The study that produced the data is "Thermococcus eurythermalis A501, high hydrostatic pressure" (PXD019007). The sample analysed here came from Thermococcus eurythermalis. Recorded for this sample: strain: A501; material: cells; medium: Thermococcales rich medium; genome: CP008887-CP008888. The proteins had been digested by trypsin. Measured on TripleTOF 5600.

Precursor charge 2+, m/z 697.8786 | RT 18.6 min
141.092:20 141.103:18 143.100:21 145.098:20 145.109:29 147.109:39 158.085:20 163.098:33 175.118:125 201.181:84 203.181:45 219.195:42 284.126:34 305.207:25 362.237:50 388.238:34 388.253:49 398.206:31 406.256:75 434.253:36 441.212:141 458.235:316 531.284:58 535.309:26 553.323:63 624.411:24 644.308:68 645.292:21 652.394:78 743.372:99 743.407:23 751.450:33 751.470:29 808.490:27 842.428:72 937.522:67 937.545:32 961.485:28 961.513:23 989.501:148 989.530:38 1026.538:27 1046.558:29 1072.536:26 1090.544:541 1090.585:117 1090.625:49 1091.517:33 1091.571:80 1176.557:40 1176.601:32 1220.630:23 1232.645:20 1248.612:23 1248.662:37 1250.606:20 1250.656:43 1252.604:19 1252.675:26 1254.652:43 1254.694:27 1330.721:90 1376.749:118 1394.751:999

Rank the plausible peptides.
[iTRAQ8plex]-TFVVGEPGER - 99%

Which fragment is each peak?
175.118 y_1 | 406.256 b_1 | 441.212 y_4-NH3 | 458.235 y_4 | 535.309 b_2-H2O | 553.323 b_2 | 624.411 a_3 | 644.308 y_6 | 652.394 b_3 | 743.372 y_7 | 751.470 b_4 | 808.490 b_5 | 842.428 y_8 | 937.522 b_6 | 989.501 y_9 | 1220.630 b_9 | 1394.751 prec

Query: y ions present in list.
y1, y4, y6, y7, y8 and y9.

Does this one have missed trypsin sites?
Missed sites: 0.